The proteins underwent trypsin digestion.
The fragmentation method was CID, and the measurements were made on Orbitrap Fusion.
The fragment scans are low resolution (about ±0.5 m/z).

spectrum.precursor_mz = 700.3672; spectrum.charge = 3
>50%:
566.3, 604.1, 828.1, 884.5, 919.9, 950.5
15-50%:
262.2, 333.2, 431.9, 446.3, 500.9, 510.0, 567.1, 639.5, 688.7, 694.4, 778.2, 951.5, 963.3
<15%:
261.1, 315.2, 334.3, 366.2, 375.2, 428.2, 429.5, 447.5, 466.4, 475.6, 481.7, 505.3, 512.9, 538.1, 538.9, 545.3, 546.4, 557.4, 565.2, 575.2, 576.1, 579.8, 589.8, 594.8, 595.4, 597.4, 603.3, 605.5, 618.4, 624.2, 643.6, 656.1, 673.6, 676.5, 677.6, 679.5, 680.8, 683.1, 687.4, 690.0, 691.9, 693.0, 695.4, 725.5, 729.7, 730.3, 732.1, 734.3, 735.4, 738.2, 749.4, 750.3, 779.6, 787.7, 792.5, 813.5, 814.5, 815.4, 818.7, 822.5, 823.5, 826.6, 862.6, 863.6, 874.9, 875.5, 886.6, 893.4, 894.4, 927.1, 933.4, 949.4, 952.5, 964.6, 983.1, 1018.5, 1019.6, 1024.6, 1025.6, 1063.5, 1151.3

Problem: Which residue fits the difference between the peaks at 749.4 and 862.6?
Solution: The difference is 113.2, which corresponds to leucine or isoleucine (L/I), residue mass 113.1.

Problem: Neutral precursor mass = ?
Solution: 2098.080 Da = 3 × (m/z − 1.00728).

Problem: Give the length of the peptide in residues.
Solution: Its length is 18 residues.

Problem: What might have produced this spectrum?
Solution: [+229.1629]-GM[+15.9949]TTLLSSLGAQC[+45.9877]VIASR - 99%

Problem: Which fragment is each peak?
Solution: 919.9: b16++, 566.3: b9-H2O++, 950.5: y9, 604.1: b10++, 951.5: y9 iso1, 431.9: b6++, 778.2: b13++, 333.2: y3, 639.5: b11++, 963.3: b17++, 446.3: y4, 262.2: y2, 694.4: y6, 822.5: y7, 749.4: b5, 893.4: y8, 862.6: b6, 1018.5: b8-H2O, 545.3: y5, 695.4: y6 iso1, 1019.6: b8-H2O iso1, 750.3: b5 iso1, 823.5: y7 iso1, 1063.5: y10, 315.2: y3-H2O, 863.6: b6 iso1

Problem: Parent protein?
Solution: 2,4-dienoyl-CoA reductase [(3E)-enoyl-CoA-producing], mitochondrial (DECR1, Q16698), residues 74 to 91.

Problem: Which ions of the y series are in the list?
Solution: y2, y3, y4, y5, y6, y7, y8, y9 and y10.

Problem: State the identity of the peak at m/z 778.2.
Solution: m/z 778.2 corresponds to b13++, i.e. the first 13 residues (GMTTLLSSLGAQC), charge 2+.

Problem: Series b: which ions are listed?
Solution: b5, b6, b10, b11, b13, b16 and b17.